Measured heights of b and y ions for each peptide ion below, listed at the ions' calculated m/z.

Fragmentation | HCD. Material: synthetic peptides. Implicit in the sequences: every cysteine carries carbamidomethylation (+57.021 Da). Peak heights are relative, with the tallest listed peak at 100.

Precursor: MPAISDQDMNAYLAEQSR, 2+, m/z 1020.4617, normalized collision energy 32
175.119 : 6 y1
229.101 : 22 b2
262.151 : 8 y2
300.138 : 100 b3
390.210 : 16 y3
413.222 : 17 b4
500.254 : 5 b5
519.252 : 16 y4
590.289 : 30 y5
615.281 : 7 b6
703.373 : 24 y6
743.339 : 3 b7
858.366 : 7 b8
866.437 : 21 y7
937.474 : 17 y8
954.941 : 8 y17^2
989.407 : 1 b9
1051.517 : 18 y9
1103.450 : 1 b10
1174.487 : 2 b11
1182.557 : 21 y10
1297.584 : 19 y11
1425.643 : 16 y12
1540.670 : 16 y13
1627.702 : 42 y14
1740.786 : 8 y15
1811.823 : 5 y16

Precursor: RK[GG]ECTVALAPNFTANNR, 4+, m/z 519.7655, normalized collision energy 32
175.119 : 8 y1
237.625 : 2 y4^2
288.148 : 3 y5^2
289.162 : 6 y2
344.663 : 2 b4^2
395.187 : 4 b5^2
403.205 : 30 y3
444.721 : 5 b6^2
467.230 : 21 y8^2
474.242 : 100 y4
480.240 : 21 b7^2
501.258 : 3 b12^3
502.749 : 4 y9^2
528.289 : 10 b3
536.782 : 15 b8^2
572.301 : 19 b9^2
575.290 : 80 y5
620.827 : 5 b10^2
677.848 : 5 b11^2
688.320 : 8 b4
722.358 : 36 y6
751.383 : 4 b12^2
789.367 : 12 b5
836.401 : 14 y7
888.436 : 7 b6
933.454 : 16 y8
959.473 : 15 b7
960.473 : 8 y16^2
1004.491 : 3 y9
1072.557 : 11 b8
1143.594 : 22 b9

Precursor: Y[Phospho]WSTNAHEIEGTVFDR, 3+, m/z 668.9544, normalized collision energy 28
175.119 : 10 y1
290.146 : 1 y2
430.116 : 36 b2
437.214 : 8 y3
517.148 : 4 b3
536.283 : 7 y4
601.794 : 10 y10^2
637.330 : 9 y5
694.352 : 23 y6
744.857 : 15 y13^2
788.374 : 100 y14^2
823.394 : 19 y7
881.413 : 6 y15^2
936.479 : 14 y8
1065.521 : 13 y9
1069.377 : 2 b8
1182.462 : 1 b9
1202.580 : 6 y10

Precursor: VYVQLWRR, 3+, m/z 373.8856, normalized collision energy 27
175.119 : 7 y1
263.139 : 5 b2
315.695 : 1 y4^2
362.207 : 2 b3
379.725 : 9 y5^2
429.259 : 73 y6^2
510.791 : 100 y7^2
517.299 : 2 y3
630.383 : 2 y4
758.442 : 1 y5

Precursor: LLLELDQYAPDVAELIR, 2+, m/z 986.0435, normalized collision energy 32
175.119 : 10 y1
227.175 : 49 b2
288.203 : 4 y2
340.259 : 16 b3
401.287 : 8 y3
469.302 : 24 b4
530.330 : 4 y4
582.386 : 4 b5
601.367 : 9 y5
695.354 : 1 y12^2
697.413 : 6 b6
700.435 : 28 y6
815.462 : 5 y7
825.472 : 3 b7
912.515 : 100 y8
983.552 : 74 y9
988.535 : 3 b8
1146.615 : 53 y10
1274.674 : 26 y11
1389.701 : 42 y12
1502.785 : 21 y13
1631.828 : 9 y14
1744.912 : 2 y15

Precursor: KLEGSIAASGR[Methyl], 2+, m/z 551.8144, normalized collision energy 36
189.135 : 8 y1
242.186 : 8 b2
246.156 : 2 y2
333.188 : 4 y3
371.229 : 5 b3
404.225 : 9 y4
475.262 : 25 y5
515.282 : 1 b5
588.346 : 13 y6
628.366 : 2 b6
675.378 : 12 y7
732.400 : 53 y8
861.442 : 100 y9
974.527 : 56 y10